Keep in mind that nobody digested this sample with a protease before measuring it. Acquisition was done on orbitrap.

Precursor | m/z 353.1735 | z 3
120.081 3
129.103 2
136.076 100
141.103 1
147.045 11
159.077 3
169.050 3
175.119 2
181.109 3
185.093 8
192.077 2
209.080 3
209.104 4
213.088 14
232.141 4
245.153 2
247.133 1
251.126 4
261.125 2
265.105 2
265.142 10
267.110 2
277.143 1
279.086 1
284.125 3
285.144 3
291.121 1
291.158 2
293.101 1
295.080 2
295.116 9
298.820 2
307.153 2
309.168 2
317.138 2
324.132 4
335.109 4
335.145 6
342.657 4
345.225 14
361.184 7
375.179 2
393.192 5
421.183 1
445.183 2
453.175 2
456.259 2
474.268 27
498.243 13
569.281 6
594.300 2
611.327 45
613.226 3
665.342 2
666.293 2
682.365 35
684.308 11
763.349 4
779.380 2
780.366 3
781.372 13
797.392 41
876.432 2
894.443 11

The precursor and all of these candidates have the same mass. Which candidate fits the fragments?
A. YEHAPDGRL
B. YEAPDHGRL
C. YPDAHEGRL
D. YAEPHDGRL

YPDAHEGRL, option C. Count the b and y ions that match: 2 for A, 2 for B, 7 for C and 2 for D.

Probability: 99%
Assignments:
y3: 345.225
y4: 474.268
y5: 611.327
y6: 682.365
y7: 797.392
y8: 894.443
y8^3+: 298.820
b2: 261.125
y4-H2O: 456.259
y5-NH3: 594.300
y6-NH3: 665.342
y7-H2O: 779.380
y7-NH3: 780.366
y8-H2O: 876.432
int AH-CO: 181.109
int PD-CO: 185.093
int AH: 209.104
int PD: 213.088
int HE: 267.110
int PDA: 284.125
int DAH: 324.132
int PDAH: 421.183
int DAHE: 453.175
Imm-Y: 136.076